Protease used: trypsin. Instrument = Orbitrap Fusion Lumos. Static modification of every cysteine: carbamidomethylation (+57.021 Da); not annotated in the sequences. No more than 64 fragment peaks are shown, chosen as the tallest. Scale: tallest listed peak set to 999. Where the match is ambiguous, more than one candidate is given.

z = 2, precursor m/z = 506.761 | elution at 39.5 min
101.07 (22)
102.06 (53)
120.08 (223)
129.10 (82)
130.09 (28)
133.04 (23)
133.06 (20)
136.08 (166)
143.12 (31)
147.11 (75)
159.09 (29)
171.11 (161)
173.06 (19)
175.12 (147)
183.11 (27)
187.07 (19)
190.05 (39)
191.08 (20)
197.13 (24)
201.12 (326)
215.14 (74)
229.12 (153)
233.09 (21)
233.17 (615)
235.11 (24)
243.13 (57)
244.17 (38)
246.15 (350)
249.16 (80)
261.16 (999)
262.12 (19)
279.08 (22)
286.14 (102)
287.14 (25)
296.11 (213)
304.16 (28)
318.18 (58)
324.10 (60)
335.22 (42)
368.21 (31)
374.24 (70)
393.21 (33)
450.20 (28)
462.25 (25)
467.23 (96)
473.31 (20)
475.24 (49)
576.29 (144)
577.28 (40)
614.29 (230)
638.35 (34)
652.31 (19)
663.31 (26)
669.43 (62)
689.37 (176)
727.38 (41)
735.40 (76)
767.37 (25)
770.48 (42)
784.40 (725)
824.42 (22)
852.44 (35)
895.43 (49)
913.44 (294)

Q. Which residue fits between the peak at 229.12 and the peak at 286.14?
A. That is a gap of 57.02, so it matches glycine (G) (residue mass 57.02).

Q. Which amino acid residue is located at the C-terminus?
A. Arginine, written R.

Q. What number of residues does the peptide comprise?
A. It has 8 residues.

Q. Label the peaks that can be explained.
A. 784.40 [y6]; 201.12 [a2]; 913.44 [y7]; 614.29 [y4]; 120.08 [imm. F]; 136.08 [imm. Y]; 229.12 [b2]; 175.12 [y1]; 286.14 [b3]; 467.23 [y3]; 318.18 [int. GLF]; 102.06 [imm. E]; 895.43 [y7-H2O]; 727.38 [y5]; 304.16 [y2]; 450.20 [y3-NH3]; 767.37 [y6-NH3]; 287.14 [y2-NH3]

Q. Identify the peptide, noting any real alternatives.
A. VEGLFYER (confidence 0.99)